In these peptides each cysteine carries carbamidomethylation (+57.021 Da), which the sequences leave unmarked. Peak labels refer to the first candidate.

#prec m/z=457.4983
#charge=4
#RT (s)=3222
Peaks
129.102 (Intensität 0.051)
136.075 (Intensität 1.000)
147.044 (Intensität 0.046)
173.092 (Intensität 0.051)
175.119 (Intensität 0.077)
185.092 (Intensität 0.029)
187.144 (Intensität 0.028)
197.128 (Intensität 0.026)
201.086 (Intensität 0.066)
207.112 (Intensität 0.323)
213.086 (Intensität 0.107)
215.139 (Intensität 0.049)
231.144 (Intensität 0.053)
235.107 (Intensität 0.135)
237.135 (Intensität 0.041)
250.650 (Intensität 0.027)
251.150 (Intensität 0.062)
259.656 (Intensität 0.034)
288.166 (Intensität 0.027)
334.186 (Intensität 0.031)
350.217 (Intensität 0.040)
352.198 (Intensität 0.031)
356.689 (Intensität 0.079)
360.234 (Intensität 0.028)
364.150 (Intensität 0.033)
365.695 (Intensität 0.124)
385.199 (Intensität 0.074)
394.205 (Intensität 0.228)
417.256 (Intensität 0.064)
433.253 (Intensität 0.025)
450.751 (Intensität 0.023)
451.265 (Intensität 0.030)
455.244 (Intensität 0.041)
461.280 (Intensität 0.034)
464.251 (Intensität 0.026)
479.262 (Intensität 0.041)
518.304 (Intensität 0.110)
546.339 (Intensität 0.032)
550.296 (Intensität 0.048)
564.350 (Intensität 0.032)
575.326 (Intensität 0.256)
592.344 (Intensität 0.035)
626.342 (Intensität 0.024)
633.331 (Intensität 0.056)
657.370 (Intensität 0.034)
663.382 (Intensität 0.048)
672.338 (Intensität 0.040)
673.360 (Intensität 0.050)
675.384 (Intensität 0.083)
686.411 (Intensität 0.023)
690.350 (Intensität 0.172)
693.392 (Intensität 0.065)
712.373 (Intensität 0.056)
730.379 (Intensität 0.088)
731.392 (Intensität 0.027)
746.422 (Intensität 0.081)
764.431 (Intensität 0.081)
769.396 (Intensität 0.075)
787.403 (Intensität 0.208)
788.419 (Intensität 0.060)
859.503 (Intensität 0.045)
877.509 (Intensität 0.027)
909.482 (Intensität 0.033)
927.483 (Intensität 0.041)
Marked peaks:
* 175.119 = y1 +R
* 417.256 = y2 +K[GG]
* 518.304 = y3 +T
* 259.656 = y3++
* 575.326 = y4 +G
* 288.166 = y4++
* 690.350 = y5 +D
* 787.403 = y6 +P
* 394.205 = y6++
* 450.751 = y7++ +L
* 626.342 = y10++ +HLT
* 235.107 = b2 +YA
* 364.150 = b3 +E
* 464.251 = b8++
* 250.650 = y3-H2O++
* 672.338 = y5-H2O
* 769.396 = y6-H2O
* 385.199 = y6-H2O++
* 909.482 = b8-H2O
* 455.244 = b8-H2O++
* 207.112 = a2
* 173.092 = internal AE-CO
* 185.092 = internal PD-CO
* 187.144 = internal LT-CO
* 197.128 = internal LT-H2O
* 201.086 = internal AE
* 213.086 = internal PD
* 215.139 = internal LT
* 237.135 = internal VH
* 251.150 = internal HL
* 334.186 = internal HLT-H2O
* 350.217 = internal IVH
* 352.198 = internal HLT
* 451.265 = internal VHLT
* 479.262 = internal EIVH
* 136.075 = imm Y
Ranking:
- YAEIVHLTLPDGTK[GG]R | 99%
Protein match: V-type proton ATPase subunit B, brain isoform (Atp6v1b2, P62814) | Residues: 68-82 | Precursor neutral mass: 1825.964 Da | Order not fixed by the main ion series: Y1-A2, I4-V5, H6-T8

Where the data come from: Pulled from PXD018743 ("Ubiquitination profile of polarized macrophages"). The sample under study is from Mus musculus. Experimental condition: material: macrophages; treatment: interleukin-4; extract: K-ε-GG ubiquitin remnant peptide enrichment. Cleavage enzyme: trypsin. Instrument = Q Exactive; fragmentation = HCD.